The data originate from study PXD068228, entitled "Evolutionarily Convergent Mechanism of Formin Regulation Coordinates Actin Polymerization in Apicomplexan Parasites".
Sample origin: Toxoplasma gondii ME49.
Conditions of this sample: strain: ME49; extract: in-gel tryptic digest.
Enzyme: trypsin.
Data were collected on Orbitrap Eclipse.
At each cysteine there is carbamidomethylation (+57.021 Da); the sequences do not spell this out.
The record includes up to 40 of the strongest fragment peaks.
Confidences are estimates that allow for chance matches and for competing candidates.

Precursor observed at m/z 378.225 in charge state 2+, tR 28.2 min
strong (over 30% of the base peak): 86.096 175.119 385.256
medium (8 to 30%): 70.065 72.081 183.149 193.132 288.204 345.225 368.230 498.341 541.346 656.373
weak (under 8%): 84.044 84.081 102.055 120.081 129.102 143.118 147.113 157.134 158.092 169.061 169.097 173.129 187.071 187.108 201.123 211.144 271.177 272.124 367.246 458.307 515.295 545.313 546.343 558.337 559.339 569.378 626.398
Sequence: EGALPLR
Confidence: confident
PTMs: none
Molecular formula: C33H58N10O10
Theoretical neutral mass: 754.4337 Da
Explained intensity: 64%
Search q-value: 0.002
Organism: Toxoplasma gondii
Annotated peaks: y3 385.256; imm. L/I 86.096; y1 175.119; y3-NH3 368.230; imm. P 70.065; y2 288.204; y4 498.341; internal LP-CO 183.149; y6 626.398; imm. E-H2O 84.044; internal LP 211.144; y1-NH3 158.092; y5 569.378; y2-NH3 271.177; y3-H2O 367.246; a1 102.055; b2-H2O 169.061; b2 187.071